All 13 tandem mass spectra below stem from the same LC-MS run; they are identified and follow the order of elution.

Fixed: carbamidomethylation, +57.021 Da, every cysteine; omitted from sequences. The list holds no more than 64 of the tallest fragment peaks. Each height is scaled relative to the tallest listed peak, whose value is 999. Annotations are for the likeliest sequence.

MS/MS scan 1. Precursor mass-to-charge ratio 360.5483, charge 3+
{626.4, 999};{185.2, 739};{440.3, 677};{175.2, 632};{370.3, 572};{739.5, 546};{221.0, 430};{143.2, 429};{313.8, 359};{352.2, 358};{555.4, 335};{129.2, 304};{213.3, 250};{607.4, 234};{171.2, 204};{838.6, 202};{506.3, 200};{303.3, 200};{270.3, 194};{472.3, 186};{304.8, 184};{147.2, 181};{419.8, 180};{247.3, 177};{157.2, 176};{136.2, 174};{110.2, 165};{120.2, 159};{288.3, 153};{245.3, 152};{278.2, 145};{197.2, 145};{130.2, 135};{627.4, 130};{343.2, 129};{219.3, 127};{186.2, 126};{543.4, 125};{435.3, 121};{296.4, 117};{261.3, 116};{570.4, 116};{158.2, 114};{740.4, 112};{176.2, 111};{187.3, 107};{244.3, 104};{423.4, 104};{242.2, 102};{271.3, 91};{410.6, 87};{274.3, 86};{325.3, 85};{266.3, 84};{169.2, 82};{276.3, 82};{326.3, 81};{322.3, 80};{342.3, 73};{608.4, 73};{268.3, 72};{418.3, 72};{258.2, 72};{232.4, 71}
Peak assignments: 626.4 = y5, 440.3 = y3, 175.2 = y1, 370.3 = y6²⁺, 739.5 = y6, 221.0 = y3²⁺, 313.8 = y5²⁺, 555.4 = y4, 129.2 = b2, 838.6 = y7, 303.3 = y2, 419.8 = y7²⁺, 157.2 = y1-H2O, 110.2 = imm H, 278.2 = y4²⁺, 627.4 = y5+i, 740.4 = y6+i, 423.4 = y3-NH3, 242.2 = b3
Match: AGIVLADHKR (confidence 99%)
Elemental formula: C47H82N16O13
Calculated mass: 1078.6247 Da
Error: -1.5 ppm
Precursor neutral mass: 1078.623 Da
Stretches of unproven order: A1-G2

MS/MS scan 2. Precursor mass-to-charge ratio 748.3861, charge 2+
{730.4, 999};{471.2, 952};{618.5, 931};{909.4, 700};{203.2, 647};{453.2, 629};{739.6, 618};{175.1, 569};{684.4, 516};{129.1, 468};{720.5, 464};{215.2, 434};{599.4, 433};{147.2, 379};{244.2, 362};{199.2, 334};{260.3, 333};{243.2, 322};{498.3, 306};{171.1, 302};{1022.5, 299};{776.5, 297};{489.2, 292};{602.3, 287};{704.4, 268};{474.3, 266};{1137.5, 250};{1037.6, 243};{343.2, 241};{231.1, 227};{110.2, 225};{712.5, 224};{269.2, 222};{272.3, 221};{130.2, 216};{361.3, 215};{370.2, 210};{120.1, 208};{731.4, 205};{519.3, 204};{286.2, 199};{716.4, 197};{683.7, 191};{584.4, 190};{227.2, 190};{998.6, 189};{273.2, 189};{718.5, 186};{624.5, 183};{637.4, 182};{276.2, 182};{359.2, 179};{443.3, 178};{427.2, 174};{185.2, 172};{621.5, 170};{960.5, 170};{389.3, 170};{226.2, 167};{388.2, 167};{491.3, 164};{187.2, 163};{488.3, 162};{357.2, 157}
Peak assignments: 203.2 = b2, 175.1 = a2, 129.1 = y1-H2O, 720.5 = b6, 147.2 = y1, 260.3 = y2, 704.4 = y12²⁺, 474.3 = y4, 272.3 = a3, 361.3 = y3, 120.1 = imm F, 718.5 = y6, 359.2 = a4, 185.2 = b2-H2O
Match: SDPSWFGFPITLK isolated at M+1 (confidence 85%)
Elemental formula: C73H103N15O19
Calculated mass: 1493.7555 Da
Precursor neutral mass: 1494.758 Da (M+1 peak)
Stretches of unproven order: P3-F6, F8-P9

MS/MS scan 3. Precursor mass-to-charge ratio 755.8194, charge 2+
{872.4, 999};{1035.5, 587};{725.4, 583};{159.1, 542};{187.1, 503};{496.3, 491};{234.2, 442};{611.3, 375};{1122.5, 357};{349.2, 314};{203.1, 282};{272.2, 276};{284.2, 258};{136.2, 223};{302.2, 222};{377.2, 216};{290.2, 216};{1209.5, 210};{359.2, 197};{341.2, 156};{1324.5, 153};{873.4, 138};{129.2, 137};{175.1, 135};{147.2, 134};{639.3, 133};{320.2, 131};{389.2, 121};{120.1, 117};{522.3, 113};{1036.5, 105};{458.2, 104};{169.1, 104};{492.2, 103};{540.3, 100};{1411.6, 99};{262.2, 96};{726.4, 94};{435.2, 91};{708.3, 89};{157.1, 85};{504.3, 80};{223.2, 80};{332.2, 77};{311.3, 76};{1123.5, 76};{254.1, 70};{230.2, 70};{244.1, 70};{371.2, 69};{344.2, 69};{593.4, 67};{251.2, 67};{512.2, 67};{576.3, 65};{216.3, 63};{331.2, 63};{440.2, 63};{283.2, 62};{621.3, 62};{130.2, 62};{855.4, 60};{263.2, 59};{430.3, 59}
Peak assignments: 872.4 = y7, 1035.5 = y8, 725.4 = y6, 159.1 = a2, 187.1 = b2, 496.3 = y4, 234.2 = y2, 611.3 = y5, 1122.5 = y9, 349.2 = y3, 284.2 = b3-H2O, 136.2 = imm Y, 302.2 = b3, 1209.5 = y10, 1324.5 = y11, 873.4 = y7+i, 129.2 = y1-H2O, 147.2 = y1, 639.3 = b6, 389.2 = b4, 120.1 = imm F, 1036.5 = y8+i, 458.2 = b5-H2O, 169.1 = b2-H2O, 1411.6 = y12, 726.4 = y6+i, 708.3 = y6-NH3, 332.2 = y3-NH3, 1123.5 = y9+i, 371.2 = b4-H2O, 593.4 = y5-H2O, 331.2 = y3-H2O, 621.3 = b6-H2O, 855.4 = y7-NH3
Match: VSDSSYFNDFDSK (confidence 99%)
Elemental formula: C66H91N15O26
Calculated mass: 1509.6260 Da
Error: -1.1 ppm
Precursor neutral mass: 1509.624 Da
Stretches of unproven order: none

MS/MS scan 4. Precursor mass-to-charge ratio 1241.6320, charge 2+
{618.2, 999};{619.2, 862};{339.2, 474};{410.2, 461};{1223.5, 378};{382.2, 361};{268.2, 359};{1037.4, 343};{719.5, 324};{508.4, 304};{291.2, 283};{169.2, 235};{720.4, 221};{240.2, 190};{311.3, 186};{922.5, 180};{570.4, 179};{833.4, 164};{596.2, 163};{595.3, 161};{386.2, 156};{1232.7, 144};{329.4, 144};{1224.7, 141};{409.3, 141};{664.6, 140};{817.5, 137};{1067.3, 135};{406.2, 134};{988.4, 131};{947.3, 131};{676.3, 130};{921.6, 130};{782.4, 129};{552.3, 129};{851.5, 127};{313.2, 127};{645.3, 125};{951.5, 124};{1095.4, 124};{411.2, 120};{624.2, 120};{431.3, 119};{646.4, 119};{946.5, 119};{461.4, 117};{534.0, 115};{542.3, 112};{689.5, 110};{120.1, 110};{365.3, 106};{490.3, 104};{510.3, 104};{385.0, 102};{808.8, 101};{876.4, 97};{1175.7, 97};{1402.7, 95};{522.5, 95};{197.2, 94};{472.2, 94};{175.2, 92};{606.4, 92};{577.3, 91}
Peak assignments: 339.2 = b4, 410.2 = b5, 382.2 = a5, 268.2 = b3, 1037.4 = y20²⁺, 508.4 = y4, 169.2 = b2, 240.2 = a3, 311.3 = a4, 833.4 = y7, 595.3 = y5, 1232.7 = precursor-H2O²⁺, 951.5 = a11, 411.2 = y3, 946.5 = y8, 490.3 = y4-H2O or b6-NH3, 1175.7 = y10, 1402.7 = y13, 577.3 = y5-H2O or b7-NH3
Match: APVAAPSQSVATGAVNDIHTSPYTK (confidence 90%)
Elemental formula: C108H172N30O37
Calculated mass: 2481.2500 Da
Error: -0.2 ppm
Precursor neutral mass: 2481.249 Da
Stretches of unproven order: A1-P2, P6-T12, G13-V15, N16-D17, H19-T20, Y23-K25

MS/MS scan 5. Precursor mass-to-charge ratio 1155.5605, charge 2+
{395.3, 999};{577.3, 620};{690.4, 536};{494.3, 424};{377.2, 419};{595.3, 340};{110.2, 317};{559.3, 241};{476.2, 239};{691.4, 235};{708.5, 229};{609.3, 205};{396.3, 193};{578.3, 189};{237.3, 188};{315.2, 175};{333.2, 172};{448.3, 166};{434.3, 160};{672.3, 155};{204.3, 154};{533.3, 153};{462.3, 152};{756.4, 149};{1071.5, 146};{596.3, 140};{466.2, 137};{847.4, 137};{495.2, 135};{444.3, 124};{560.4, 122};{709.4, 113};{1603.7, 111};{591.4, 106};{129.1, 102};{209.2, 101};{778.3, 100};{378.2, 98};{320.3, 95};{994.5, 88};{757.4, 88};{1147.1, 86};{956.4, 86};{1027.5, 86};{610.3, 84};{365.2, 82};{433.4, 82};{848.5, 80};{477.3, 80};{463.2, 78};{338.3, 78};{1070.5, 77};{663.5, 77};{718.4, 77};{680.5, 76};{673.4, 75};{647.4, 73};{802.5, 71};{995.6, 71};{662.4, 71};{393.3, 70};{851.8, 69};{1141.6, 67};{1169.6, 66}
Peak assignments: 395.3 = b3, 577.3 = b5-H2O, 690.4 = b6-H2O, 494.3 = b4, 377.2 = b3-H2O, 595.3 = b5, 110.2 = imm H, 476.2 = b4-H2O, 708.5 = b6, 609.3 = y5, 396.3 = b3+i, 315.2 = y3-H2O, 333.2 = y3, 204.3 = y2, 462.3 = y4, 756.4 = y6, 596.3 = b5+i, 466.2 = a4, 495.2 = b4+i, 444.3 = y4-H2O, 709.4 = b6+i, 591.4 = y5-H2O, 129.1 = y1-H2O, 757.4 = y6+i, 956.4 = y8, 610.3 = y5+i, 1070.5 = y9, 680.5 = a6, 1141.6 = b10, 1169.6 = y10
Match: EQHVTIPAHQVNAEFFEEGK (confidence 99%)
Elemental formula: C103H152N28O33
Calculated mass: 2309.1077 Da
Error: -0.5 ppm
Precursor neutral mass: 2309.106 Da
Stretches of unproven order: E1-H3, P7-Q10, A13-E14, G19-K20

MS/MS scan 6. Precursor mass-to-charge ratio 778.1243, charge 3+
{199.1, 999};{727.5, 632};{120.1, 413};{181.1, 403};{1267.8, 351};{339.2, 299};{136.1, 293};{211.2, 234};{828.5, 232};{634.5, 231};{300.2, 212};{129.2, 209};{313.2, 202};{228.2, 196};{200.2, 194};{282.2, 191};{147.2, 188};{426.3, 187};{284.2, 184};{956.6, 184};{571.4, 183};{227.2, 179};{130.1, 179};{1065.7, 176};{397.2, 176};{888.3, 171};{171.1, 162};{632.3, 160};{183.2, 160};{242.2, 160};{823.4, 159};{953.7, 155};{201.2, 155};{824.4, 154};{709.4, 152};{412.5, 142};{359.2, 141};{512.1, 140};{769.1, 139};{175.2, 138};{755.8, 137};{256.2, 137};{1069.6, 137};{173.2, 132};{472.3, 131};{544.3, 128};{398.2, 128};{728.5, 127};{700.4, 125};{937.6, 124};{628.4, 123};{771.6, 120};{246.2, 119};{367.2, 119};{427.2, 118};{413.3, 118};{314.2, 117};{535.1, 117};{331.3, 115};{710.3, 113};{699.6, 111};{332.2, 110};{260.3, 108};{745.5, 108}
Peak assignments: 199.1 = b2-NH3, 727.5 = b7, 1267.8 = y11, 828.5 = y7, 634.5 = y11²⁺, 228.2 = y2-H2O, 426.3 = b4-H2O, 956.6 = y8, 571.4 = y5, 1065.7 = b10, 632.3 = b12²⁺, 359.2 = y3, 175.2 = y1, 1069.6 = y9, 173.2 = b3²⁺, 472.3 = y4, 728.5 = b7+i, 700.4 = y6, 937.6 = b9, 628.4 = b6, 246.2 = y2
Match: KSEVLAVPLQPTLQQEVILAR (confidence 99%)
Elemental formula: C105H182N28O31
Calculated mass: 2331.3526 Da
Error: -0.6 ppm
Precursor neutral mass: 2331.351 Da
Stretches of unproven order: K1-E3, V4-A6, P8-L9, P11-T12

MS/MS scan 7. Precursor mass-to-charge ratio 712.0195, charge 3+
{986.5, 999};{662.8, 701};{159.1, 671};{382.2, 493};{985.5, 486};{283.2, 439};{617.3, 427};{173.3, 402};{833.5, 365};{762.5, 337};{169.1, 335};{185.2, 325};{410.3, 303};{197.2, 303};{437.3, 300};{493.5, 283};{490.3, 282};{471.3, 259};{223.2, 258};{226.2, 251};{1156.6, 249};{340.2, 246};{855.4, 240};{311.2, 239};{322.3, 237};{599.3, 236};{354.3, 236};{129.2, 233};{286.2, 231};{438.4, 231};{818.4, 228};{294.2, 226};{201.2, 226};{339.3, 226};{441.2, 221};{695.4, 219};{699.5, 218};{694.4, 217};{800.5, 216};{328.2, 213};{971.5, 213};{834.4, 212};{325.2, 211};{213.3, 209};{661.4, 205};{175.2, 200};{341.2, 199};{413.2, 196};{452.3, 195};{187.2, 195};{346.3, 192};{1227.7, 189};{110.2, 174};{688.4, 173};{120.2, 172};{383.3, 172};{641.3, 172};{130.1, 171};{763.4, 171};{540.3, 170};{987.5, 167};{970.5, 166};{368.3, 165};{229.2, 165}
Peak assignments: 159.1 = imm W, 382.2 = y7²⁺, 985.5 = b19-H2O²⁺, 833.5 = y8, 762.5 = y7, 197.2 = y3²⁺, 490.3 = y4, 129.2 = y1-H2O, 294.2 = y2, 441.2 = b4-H2O, 834.4 = y8+i, 661.4 = y6, 346.3 = b3, 120.2 = imm F, 641.3 = b6-H2O, 763.4 = y7+i, 540.3 = b5-H2O
Match: ETDLVTVGNDAWATGNPVFK (confidence 90%)
Elemental formula: C95H144N24O32
Calculated mass: 2133.0378 Da
Error: -0.6 ppm
Precursor neutral mass: 2133.037 Da
Stretches of unproven order: E1-D3, L4-W12, G15-N16, F19-K20

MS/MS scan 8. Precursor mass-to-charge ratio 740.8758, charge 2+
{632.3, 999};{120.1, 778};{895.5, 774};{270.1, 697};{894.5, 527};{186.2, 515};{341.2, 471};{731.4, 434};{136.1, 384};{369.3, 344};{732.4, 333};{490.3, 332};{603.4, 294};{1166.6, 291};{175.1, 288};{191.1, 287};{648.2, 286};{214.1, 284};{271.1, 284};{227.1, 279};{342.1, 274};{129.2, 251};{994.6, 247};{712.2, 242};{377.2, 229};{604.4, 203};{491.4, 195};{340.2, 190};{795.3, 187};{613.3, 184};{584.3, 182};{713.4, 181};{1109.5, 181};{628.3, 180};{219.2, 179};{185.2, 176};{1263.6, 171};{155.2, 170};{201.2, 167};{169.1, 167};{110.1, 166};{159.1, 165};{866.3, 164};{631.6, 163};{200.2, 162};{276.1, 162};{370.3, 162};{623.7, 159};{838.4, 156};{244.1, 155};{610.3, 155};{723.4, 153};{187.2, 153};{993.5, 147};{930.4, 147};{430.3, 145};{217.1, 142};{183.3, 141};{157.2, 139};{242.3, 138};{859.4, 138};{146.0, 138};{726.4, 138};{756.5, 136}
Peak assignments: 632.3 = y11²⁺, 894.5 = y7, 731.4 = y6, 136.1 = imm Y, 490.3 = y4, 603.4 = y5, 175.1 = y1, 191.1 = a2, 377.2 = y3, 219.2 = b2, 276.1 = y2, 993.5 = y8, 157.2 = y1-H2O
Match: MSPGDVYQILTTR (confidence 99%)
Elemental formula: C64H105N17O21S
Calculated mass: 1479.7392 Da
Error: -1.4 ppm
Precursor neutral mass: 1479.737 Da
Stretches of unproven order: M1-S2, P3-D5

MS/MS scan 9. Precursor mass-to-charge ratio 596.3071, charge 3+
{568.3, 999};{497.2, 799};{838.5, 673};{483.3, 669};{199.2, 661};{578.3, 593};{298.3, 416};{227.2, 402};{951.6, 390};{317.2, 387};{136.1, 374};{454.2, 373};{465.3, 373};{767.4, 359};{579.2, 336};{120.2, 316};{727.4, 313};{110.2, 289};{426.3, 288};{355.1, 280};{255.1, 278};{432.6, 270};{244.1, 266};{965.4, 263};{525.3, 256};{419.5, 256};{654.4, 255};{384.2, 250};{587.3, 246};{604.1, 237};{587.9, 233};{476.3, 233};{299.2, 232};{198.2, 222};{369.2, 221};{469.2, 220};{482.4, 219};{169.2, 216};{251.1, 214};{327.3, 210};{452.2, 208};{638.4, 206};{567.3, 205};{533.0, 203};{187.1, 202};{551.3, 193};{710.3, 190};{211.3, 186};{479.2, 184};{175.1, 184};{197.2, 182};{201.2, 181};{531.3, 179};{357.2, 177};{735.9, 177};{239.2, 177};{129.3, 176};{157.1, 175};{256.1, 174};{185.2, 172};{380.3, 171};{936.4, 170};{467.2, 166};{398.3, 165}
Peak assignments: 568.3 = y11²⁺, 838.5 = y8, 951.6 = y9, 317.2 = y3, 136.1 = imm Y, 454.2 = y4, 767.4 = y7, 110.2 = imm H, 654.4 = y13²⁺, 384.2 = y7²⁺, 604.1 = y12²⁺, 476.3 = y9²⁺, 452.2 = a5, 638.4 = y6, 567.3 = y5, 533.0 = y10²⁺, 175.1 = y1, 735.9 = b15²⁺ or y14²⁺
Match: GGSDYTAALLAEALHAAR (confidence 99%)
Elemental formula: C77H123N23O26
Calculated mass: 1785.9010 Da
Error: -0.8 ppm
Precursor neutral mass: 1785.899 Da
Stretches of unproven order: G1-Y5

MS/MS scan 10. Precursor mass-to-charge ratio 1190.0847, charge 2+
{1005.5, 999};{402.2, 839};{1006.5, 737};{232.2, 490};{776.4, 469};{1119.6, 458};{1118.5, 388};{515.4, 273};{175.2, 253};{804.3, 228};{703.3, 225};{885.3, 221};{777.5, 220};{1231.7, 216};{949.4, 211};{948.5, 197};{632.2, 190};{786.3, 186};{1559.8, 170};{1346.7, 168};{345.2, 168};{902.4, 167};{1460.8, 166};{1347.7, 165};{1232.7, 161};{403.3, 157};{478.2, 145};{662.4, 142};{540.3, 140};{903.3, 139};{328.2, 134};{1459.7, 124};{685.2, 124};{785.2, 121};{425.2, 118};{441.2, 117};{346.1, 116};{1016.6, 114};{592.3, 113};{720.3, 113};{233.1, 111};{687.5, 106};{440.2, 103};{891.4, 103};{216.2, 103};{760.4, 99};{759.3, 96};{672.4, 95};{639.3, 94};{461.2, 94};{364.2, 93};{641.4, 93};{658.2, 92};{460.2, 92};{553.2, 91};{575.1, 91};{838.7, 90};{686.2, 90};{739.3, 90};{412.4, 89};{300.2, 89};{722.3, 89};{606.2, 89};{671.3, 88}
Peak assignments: 1005.5 = y10, 402.2 = y4, 1006.5 = y10+i, 232.2 = y2, 776.4 = y7, 1118.5 = y11, 515.4 = y5, 175.2 = y1, 804.3 = b8-NH3, 703.3 = b7-NH3, 777.5 = y7+i, 1231.7 = y12, 948.5 = y9, 632.2 = b6-NH3, 1346.7 = y13, 345.2 = y3, 902.4 = b9-H2O, 1347.7 = y13+i, 1232.7 = y12+i, 403.3 = y4+i, 478.2 = b4, 662.4 = y6, 328.2 = y3-NH3, 1459.7 = y14, 1016.6 = b10-NH3, 592.3 = b5, 720.3 = b7, 891.4 = y8, 216.2 = b2, 461.2 = b4-NH3, 460.2 = b4-H2O, 575.1 = b5-NH3
Match: NTM[Oxidation]DNGATVLDILGGDNFIGLGR (confidence 99%)
Elemental formula: C100H163N29O36S
Calculated mass: 2378.1536 Da
Error: +0.5 ppm
Precursor neutral mass: 2378.155 Da
Stretches of unproven order: N1-T2, M3-D4, G6-A7, T8-V9

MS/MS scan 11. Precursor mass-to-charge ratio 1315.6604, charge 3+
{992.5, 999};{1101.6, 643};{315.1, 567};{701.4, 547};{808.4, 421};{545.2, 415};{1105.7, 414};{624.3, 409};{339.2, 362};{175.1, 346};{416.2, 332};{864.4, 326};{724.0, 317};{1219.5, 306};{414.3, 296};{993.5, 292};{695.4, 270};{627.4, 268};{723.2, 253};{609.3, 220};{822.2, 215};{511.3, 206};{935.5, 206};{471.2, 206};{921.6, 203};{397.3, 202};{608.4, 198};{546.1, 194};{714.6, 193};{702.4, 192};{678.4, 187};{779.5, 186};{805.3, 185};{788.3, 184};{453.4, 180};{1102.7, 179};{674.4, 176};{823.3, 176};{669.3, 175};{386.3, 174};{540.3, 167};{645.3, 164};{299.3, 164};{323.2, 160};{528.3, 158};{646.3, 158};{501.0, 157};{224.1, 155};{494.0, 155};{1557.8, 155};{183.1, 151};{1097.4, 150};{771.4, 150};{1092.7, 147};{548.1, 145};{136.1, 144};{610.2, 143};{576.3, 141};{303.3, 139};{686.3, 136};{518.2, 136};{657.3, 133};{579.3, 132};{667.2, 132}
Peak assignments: 992.5 = y9, 1101.6 = y21²⁺, 701.4 = y6, 545.2 = y4, 1105.7 = y10, 175.1 = y1, 416.2 = y3, 864.4 = y7, 1219.5 = y11, 993.5 = y9+i, 627.4 = y5-NH3, 822.2 = b7, 935.5 = y8, 546.1 = y4+i, 702.4 = y6+i, 779.5 = y14²⁺, 805.3 = b7-NH3, 528.3 = y4-NH3, 1557.8 = y14, 1092.7 = y21-H2O²⁺, 136.1 = imm Y
Match: YALDNNMPGLENLALIPGCVGSSPIQNIGAYGVELQR isolated at M+1 (confidence 85%) / YTLQEGMPGLENLALIPGCVGSSPIQNIGAYGVELQR (confidence 5%)
Elemental formula: C172H275N47O55S2
Calculated mass: 3942.9608 Da
Precursor neutral mass: 3943.959 Da (M+1 peak)
Stretches of unproven order: Y1-M7, P8-I16, P17-S23, P24-Q26, G32-V33, L35-Q36

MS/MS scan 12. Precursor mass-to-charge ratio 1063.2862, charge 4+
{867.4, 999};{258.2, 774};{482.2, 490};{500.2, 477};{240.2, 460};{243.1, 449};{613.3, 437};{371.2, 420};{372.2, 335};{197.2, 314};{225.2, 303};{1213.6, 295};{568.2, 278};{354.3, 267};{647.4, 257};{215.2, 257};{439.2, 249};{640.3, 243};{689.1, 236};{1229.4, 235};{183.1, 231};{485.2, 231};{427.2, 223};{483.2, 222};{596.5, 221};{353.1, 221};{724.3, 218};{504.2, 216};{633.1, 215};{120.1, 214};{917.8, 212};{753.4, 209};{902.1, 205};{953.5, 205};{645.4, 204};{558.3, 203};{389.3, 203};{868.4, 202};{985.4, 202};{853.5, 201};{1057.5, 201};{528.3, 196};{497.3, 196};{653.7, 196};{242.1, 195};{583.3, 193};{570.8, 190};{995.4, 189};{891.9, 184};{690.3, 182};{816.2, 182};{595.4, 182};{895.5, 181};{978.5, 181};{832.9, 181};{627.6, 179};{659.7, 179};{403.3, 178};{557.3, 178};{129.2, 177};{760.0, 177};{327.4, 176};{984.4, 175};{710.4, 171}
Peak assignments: 867.4 = y7, 258.2 = y2-NH3, 482.2 = b4-H2O, 500.2 = b4, 243.1 = b2, 613.3 = b5, 225.2 = b2-H2O, 1213.6 = y33³⁺ or y22-H2O²⁺, 215.2 = a2, 724.3 = y12²⁺, 504.2 = y4, 120.1 = imm F, 753.4 = y6-NH3, 868.4 = y7+i, 995.4 = y8, 595.4 = b5-H2O, 895.5 = b8, 978.5 = y8-NH3, 760.0 = y13²⁺, 710.4 = b6
Match: ELEQLPGQLEDLEAKLEALQAQVADAAFFSQPHEQTQK (confidence 90%)
Elemental formula: C187H293N49O64
Calculated mass: 4249.1179 Da
Error: -0.5 ppm
Precursor neutral mass: 4249.116 Da
Stretches of unproven order: E1-L2, E3-Q4, G7-Q8, L9-D25, A27-S30, P32-E34, Q35-K38

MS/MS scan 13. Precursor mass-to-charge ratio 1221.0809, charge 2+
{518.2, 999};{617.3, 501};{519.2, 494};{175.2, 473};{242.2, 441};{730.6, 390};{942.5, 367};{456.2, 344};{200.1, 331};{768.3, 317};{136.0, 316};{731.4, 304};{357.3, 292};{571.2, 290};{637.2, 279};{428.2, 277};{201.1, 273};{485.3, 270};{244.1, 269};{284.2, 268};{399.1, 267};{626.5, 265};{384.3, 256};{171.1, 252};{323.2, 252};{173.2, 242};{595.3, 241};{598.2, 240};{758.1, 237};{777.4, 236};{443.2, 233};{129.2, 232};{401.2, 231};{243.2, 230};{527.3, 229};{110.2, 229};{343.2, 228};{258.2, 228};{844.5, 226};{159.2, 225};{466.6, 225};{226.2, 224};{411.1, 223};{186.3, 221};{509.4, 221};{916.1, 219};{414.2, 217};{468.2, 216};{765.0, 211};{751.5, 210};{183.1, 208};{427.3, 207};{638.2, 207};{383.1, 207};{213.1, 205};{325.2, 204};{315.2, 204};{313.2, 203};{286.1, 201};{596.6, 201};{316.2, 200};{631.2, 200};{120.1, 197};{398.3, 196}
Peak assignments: 175.2 = y1, 200.1 = b3, 428.2 = b5, 598.2 = b7, 129.2 = b2, 527.3 = b6, 343.2 = y3, 159.2 = imm W, 509.4 = b6-H2O, 414.2 = y4, 325.2 = y3-H2O, 315.2 = b4
Match: AGADLVAAWGDGGESDDQRRAAPR (confidence 90%)
Elemental formula: C100H157N35O37
Calculated mass: 2440.1480 Da
Error: -0.3 ppm
Precursor neutral mass: 2440.147 Da
Stretches of unproven order: A1-G2, A8-R20, A22-P23

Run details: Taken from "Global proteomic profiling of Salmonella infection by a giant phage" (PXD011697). Conditions of this sample: organism: Salmonella enterica serovar Typhimurium; material: cells; medium: M9CA medium with glucose. Proteolysis: trypsin. Tandem mass spectra were obtained on Orbitrap Fusion Lumos. MS2 resolution: low (0.5 m/z tolerance).